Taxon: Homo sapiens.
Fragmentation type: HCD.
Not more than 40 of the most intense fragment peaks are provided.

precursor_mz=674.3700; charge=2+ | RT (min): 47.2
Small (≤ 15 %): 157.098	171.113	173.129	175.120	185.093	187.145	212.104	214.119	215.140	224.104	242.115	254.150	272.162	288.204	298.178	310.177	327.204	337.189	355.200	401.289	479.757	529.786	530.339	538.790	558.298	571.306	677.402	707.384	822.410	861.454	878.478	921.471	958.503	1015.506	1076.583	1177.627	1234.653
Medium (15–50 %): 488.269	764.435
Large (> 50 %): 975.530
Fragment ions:
171.113	b2
175.120	y1
212.104	internal PN
254.150	b3-18
272.162	b3
288.204	y2
355.200	b4-18
401.289	y3
479.757	y8-17^2
488.269	y8^2
529.786	y9-18^2
538.790	y9^2
677.402	y5
764.435	y6
861.454	y7-17
878.478	y7
958.503	y8-17
975.530	y8
1076.583	y9
1177.627	y10
1234.653	y11
First choice: IGTTPNSFELIR [firm]
From protein: mRNA cap guanine-N(7) methyltransferase (RNMT, O43148) | Protein positions: 315-326 | Taxon: Homo sapiens | Precursor neutral mass: 1346.725 Da | Residues whose order the peaks leave open: F8-E9